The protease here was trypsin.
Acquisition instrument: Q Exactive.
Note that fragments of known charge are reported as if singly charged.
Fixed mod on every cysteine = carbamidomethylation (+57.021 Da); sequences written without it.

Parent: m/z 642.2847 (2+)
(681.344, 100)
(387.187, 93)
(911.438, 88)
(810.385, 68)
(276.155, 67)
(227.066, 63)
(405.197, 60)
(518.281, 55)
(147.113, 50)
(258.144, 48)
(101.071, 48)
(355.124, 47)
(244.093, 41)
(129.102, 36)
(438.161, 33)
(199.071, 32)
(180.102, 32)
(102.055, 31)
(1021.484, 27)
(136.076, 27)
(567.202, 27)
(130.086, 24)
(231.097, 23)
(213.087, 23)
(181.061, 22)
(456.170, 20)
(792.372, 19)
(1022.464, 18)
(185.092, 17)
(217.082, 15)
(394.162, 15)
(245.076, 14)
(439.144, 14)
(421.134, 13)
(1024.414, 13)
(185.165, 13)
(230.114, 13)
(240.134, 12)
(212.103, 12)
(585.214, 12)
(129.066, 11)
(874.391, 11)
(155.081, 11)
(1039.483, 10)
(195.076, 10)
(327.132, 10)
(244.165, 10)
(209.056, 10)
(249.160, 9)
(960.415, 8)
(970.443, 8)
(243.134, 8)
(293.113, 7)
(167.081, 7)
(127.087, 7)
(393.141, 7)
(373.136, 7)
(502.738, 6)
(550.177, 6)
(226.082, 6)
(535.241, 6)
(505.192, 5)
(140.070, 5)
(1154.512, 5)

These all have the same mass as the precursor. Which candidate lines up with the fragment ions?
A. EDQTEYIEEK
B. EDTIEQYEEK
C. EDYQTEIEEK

EDQTEYIEEK, listed as A. A count of matched b and y ions gives 11 for A, 6 for B and 7 for C.

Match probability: 0.99
Fragment ions: immonium Q (101.07), a1+ (102.06), y1-H2O+ (129.10), y1-NH3+ (130.09), immonium Y (136.08), y1+ (147.11), internal QT-H2O (212.10), internal TE-H2O (213.09), a2+ (217.08), b2-H2O+ (227.07), internal QT (230.11), internal TE (231.10), internal IE (243.13), internal DQ (244.09), b2+ (245.08), y2-H2O+ (258.14), y2+ (276.16), internal EY (293.11), b3-H2O+ (355.12), b3+ (373.14), y3-H2O+ (387.19), internal TEY (394.16), y3+ (405.20), b4-H2O+ (456.17), y4+ (518.28), internal EYIE (535.24), b5-H2O+ (585.21), y5+ (681.34), y6-H2O+ (792.37), y6+ (810.39), y7+ (911.44), y8-H2O+ (1021.48), y8-NH3+ (1022.46), y8+ (1039.48), y9+ (1154.51)